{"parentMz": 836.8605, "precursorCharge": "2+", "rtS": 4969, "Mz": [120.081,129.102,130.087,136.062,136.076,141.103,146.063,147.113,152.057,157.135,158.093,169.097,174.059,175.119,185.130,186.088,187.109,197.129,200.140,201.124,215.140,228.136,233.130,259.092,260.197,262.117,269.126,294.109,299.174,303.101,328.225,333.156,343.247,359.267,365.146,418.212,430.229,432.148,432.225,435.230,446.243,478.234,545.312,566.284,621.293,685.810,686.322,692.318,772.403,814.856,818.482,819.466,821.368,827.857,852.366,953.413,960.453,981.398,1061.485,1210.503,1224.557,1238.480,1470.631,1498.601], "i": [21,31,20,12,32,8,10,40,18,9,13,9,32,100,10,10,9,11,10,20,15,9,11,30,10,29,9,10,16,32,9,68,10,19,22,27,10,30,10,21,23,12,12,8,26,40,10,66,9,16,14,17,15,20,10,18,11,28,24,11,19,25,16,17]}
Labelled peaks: 175.119 -> y1 +R, 435.230 -> y3 +PY, 692.318 -> y5 +PC(cam), 821.368 -> y6 +E, 621.293 -> y9^2 +YTR, 685.810 -> y10^2 +E, 174.059 -> b1 +(ac)-M, 303.101 -> b2 +E, 432.148 -> b3 +E, 852.366 -> b6 +YTR, 981.398 -> b7 +E, 1238.480 -> b9 +PC(cam), 1498.601 -> b11 +PY, 158.093 -> y1-NH3, 418.212 -> y3-NH3, 1061.485 -> y8-NH3, 1224.557 -> y9-NH3, 146.063 -> a1, 827.857 -> prec-H2O^2, 259.092 -> int(EE), 136.076 -> imm Y
Candidate: (ac)-MEEYTREPC(cam)PYR
ID confidence: firm, 99%
Mods: acetylation on the N-terminus and carbamidomethylation on C9; Formula: C71H105N19O24S2; Monoisotopic mass: 1671.7021 Da; Intensity explained: 48%; Cleavages seen: 7 of 11; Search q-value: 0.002; Source protein: Probable mitochondrial import inner membrane translocase subunit tim-17B.1 (timm-17B.1, O44477); Location: 1-12; Species: Caenorhabditis elegans

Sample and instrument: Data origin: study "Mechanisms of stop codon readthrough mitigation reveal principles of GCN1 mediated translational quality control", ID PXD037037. The study's record names Caenorhabditis elegans and Homo sapiens. The digest was prepared with trypsin. Fragmentation was carried out by HCD, with Q Exactive HF as the instrument.